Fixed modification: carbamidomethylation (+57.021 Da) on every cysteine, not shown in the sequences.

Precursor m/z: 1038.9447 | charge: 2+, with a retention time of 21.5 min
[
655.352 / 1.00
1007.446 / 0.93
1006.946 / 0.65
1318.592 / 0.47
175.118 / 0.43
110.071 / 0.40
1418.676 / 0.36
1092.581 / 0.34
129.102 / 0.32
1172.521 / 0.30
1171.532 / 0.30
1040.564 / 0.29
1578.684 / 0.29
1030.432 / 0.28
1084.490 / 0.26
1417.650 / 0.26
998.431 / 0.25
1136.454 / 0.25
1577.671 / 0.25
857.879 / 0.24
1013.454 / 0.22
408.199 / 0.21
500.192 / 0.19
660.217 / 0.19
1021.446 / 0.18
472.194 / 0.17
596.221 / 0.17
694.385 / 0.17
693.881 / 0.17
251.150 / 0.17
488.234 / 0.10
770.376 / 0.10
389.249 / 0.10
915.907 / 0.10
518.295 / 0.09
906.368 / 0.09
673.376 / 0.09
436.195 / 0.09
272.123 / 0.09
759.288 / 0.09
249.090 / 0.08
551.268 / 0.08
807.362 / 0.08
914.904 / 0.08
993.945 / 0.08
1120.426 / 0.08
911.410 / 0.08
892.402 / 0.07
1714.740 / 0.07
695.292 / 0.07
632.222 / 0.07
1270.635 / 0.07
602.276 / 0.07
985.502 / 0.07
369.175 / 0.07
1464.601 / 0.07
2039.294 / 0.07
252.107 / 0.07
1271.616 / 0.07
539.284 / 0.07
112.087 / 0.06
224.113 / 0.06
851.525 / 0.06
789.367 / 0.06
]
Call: M[Oxidation]TNHCVFSANEDHETIR (prob. 99%)
Mods: oxidation on M1 | Molecular formula: C84H129N27O31S2 | Calculated mass: 2075.8789 Da | Precursor mass error: -2.0 ppm | Backbone bonds with an ion: 13 of 16 | Protein: eIF5-mimic protein 1 (BZW2, Q9Y6E2) | Residues: 93-109 | Protein's organism: Homo sapiens | Measured neutral mass: 2075.875 Da
Identified fragments: 110.071 imm H; 112.087 imm R-17; 175.118 y1; 224.113 internal-NH-28; 249.090 b2; 252.107 internal-NH; 389.249 y3; 436.195 b4-64; 472.194 a4; 500.192 b4; 518.295 y4; 596.221 b5-64; 632.222 a5; 655.352 y5; 660.217 b5; 695.292 b6-64; 759.288 b6; 770.376 y6; 789.367 y13(2+); 857.879 y14(2+); 906.368 b7; 914.904 y15(2+); 1006.946 precursor-64(2+); 1007.446 precursor-64(2+) 13C; 1013.454 y8; 1030.432 precursor-17(2+); 1084.490 y9; 1171.532 y10; 1318.592 y11; 1417.650 y12; 1577.671 y13; 1578.684 y13 13C; 1714.740 y14

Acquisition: Sample organism: Homo sapiens. Experimental condition: run type: fraction series; strain: MHCC97H; material: cells; health: hepatocellular carcinoma; method: Q Exactive, data-dependent LC-MS/MS. Fragmentation by HCD.